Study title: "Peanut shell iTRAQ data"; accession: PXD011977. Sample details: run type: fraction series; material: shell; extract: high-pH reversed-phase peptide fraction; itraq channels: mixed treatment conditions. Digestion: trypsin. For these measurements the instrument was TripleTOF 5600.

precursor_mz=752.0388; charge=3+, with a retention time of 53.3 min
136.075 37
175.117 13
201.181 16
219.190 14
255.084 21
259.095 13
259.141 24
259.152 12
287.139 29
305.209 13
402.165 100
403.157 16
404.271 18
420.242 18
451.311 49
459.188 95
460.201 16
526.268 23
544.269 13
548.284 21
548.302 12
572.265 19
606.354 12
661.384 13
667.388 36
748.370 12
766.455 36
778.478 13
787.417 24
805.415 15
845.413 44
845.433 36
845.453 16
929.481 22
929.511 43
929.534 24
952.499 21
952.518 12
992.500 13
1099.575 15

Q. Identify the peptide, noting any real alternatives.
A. (itraq8)-DQIGSFFYFPSLNMQR (0.99)

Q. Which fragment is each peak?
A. {"175.12": "y(1) +R", "748.37": "y(6)", "845.43": "y(7) +P", "992.50": "y(8) +F", "420.24": "b(1) +(itraq8)-D", "548.30": "b(2) +Q", "661.38": "b(3) +I", "952.50": "b(6) +GSF", "1099.58": "b(7) +F", "845.41": "y(14)-NH3(2+)", "787.42": "b(5)-H2O", "136.08": "imm Y"}

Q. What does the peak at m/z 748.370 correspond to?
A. At m/z 748.370 the ion is y(6), which denotes the last 6 residues (SLNMQR), charge 1+.

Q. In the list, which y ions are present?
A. y1, y6, y7 and y8.